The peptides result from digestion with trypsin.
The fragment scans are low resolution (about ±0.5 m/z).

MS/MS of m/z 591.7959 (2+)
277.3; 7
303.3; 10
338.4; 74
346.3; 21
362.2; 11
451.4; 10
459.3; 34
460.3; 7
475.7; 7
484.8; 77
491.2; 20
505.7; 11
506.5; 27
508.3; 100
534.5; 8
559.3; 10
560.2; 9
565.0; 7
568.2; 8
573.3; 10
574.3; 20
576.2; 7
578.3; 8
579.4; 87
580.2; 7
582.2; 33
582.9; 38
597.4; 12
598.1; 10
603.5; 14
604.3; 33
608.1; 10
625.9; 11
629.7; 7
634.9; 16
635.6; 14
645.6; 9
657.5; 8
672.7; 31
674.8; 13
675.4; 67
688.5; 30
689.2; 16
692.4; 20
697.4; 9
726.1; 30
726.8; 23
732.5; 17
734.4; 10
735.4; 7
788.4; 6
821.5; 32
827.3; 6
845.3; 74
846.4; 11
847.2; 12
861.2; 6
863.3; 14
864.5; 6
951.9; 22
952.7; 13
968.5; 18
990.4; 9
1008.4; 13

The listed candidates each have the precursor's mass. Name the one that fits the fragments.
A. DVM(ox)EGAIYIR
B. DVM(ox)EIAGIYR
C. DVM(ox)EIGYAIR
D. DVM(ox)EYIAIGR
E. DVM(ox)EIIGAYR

B - DVM(ox)EIAGIYR. Per candidate, the matched b and y ions number 12 for A, 17 for B, 11 for C, 10 for D and 13 for E.

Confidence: confident
Interpreted peaks: 338.4 is y2, 362.2 is b3, 451.4 is y3, 484.8 is y8²⁺, 491.2 is b4, 508.3 is y4, 534.5 is y9²⁺, 576.2 is a5, 579.4 is y5, 582.9 is precursor-H2O²⁺, 604.3 is b5, 657.5 is b6-H2O, 675.4 is b6, 692.4 is y6, 732.5 is b7, 821.5 is y7, 827.3 is b8-H2O, 845.3 is b8, 846.4 is b8+i, 968.5 is y8, 990.4 is b9-H2O, 1008.4 is b9